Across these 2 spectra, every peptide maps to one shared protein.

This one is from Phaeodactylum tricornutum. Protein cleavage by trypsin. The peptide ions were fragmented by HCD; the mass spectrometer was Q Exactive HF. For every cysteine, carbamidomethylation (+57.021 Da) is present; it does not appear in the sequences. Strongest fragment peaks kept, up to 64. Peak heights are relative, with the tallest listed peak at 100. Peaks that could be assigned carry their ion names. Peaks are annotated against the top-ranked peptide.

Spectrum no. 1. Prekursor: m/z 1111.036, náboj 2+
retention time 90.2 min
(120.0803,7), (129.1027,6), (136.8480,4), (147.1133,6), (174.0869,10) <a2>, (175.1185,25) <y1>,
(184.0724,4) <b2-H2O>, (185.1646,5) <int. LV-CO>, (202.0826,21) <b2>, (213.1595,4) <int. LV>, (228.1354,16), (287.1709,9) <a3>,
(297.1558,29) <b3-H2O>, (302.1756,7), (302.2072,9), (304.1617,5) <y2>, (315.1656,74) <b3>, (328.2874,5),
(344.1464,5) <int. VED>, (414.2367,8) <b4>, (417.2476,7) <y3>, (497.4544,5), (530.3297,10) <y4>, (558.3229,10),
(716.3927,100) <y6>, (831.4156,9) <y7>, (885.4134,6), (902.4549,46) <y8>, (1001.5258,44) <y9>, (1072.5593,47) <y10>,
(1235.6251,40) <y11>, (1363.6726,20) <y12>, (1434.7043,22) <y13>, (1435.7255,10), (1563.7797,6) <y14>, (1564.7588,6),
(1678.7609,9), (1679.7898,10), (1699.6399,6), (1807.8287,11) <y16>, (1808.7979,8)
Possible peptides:
  NSLVEDEAQYAVADGELLER [99%]

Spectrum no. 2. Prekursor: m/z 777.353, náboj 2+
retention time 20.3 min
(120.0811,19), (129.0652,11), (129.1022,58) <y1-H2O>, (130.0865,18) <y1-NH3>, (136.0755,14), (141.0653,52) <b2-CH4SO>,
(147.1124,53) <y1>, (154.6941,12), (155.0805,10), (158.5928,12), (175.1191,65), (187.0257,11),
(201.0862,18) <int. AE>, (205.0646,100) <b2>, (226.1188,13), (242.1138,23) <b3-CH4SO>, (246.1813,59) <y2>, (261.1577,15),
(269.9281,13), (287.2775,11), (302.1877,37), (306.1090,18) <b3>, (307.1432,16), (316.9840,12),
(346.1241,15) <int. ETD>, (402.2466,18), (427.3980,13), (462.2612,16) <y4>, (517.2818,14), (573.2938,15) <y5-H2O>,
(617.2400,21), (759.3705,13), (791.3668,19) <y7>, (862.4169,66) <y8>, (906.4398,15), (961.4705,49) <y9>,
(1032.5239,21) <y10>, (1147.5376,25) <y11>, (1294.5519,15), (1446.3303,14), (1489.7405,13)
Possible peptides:
  M[Oxidation]GTTDAVAAEETDVK [99%]

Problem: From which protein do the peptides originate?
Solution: NADH:ubiquinone reductase (non-electrogenic) (PTTT1_LOCUS53510, A0A8J9TFD5).

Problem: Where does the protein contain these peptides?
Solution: NSLVEDEAQYAVADGELLER (75-94), MGTTDAVAAEETDVK (95-109).

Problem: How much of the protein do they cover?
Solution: Covered: 35 of 654 residues = 5%.